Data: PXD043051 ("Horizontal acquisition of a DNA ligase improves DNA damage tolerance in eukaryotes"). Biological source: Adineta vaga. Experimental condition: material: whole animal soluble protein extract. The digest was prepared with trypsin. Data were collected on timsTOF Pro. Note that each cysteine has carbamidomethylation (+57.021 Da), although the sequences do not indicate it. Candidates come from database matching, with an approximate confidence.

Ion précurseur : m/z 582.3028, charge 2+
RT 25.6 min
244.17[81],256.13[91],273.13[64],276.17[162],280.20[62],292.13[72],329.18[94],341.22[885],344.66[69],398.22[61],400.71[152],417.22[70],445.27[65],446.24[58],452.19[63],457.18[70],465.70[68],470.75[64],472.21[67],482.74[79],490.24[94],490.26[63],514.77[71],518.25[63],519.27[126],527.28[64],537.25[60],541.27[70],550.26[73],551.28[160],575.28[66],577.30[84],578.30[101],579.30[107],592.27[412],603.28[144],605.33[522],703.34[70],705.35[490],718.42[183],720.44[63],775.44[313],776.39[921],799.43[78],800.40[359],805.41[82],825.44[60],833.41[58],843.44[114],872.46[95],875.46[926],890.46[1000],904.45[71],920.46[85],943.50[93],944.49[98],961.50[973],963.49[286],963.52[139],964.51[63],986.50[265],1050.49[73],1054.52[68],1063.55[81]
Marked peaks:
ion	m/z
y2	244.17
b3-H2O	256.13
y3	341.22
b6-H2O	541.27
y5	605.33
y6	718.42
y7	775.44
y8	890.46
y9	961.50
Interpretation: TTAN[Deamidated]GIYTPPK - secure
Modified residues: deamidation on N4
Chemical formula: C52H82N12O18
Calculated monoisotopic mass: 1162.5870 Da
Cleavages seen: 7 of 10
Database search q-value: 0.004